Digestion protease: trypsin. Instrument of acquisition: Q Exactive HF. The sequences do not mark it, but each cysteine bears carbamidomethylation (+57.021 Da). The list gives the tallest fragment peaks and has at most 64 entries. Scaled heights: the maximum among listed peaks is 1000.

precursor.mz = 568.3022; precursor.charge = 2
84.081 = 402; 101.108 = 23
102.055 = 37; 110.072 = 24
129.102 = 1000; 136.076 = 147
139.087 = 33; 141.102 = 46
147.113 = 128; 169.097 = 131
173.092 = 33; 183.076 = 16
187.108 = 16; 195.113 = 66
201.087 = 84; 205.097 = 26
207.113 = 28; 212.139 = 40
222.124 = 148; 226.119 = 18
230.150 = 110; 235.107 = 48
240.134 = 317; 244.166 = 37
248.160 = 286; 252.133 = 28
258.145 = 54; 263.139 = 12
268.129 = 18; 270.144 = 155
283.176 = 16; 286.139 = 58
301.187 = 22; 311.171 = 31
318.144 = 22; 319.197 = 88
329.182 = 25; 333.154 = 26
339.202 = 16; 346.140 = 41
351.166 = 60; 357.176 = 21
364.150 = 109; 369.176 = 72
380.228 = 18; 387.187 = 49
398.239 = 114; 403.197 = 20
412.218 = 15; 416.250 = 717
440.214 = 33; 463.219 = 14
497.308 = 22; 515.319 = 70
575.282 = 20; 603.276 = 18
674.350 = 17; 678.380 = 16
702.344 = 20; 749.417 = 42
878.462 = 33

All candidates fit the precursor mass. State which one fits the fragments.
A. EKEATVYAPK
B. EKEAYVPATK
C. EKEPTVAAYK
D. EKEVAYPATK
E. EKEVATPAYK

B: EKEAYVPATK. Series b and y, matched ions: 7 for A, 10 for B, 5 for C, 8 for D and 5 for E.

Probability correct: 99%
Identified fragments:
mz,ion
84.081,immonium K-NH3
101.108,immonium K
102.055,a1
129.102,y1-H2O
136.076,immonium Y
141.102,int. PA-CO
147.113,y1
169.097,int. PA
173.092,int. AT
183.076,int. EA-H2O
201.087,int. EA
207.113,int. AY-CO
230.150,a2
235.107,int. AY
240.134,b2-H2O
248.160,y2
252.133,int. PAT-H2O
258.145,b2
263.139,int. YV
270.144,int. PAT
301.187,y3-H2O
311.171,int. KEA-H2O
319.197,y3
329.182,int. KEA
346.140,int. EAY-H2O
364.150,int. EAY
369.176,b3-H2O
387.187,b3
398.239,y4-H2O
416.250,y4
440.214,b4-H2O
463.219,int. EAYV
497.308,y5-H2O
515.319,y5
603.276,b5-H2O
678.380,y6
702.344,b6-H2O
749.417,y7
878.462,y8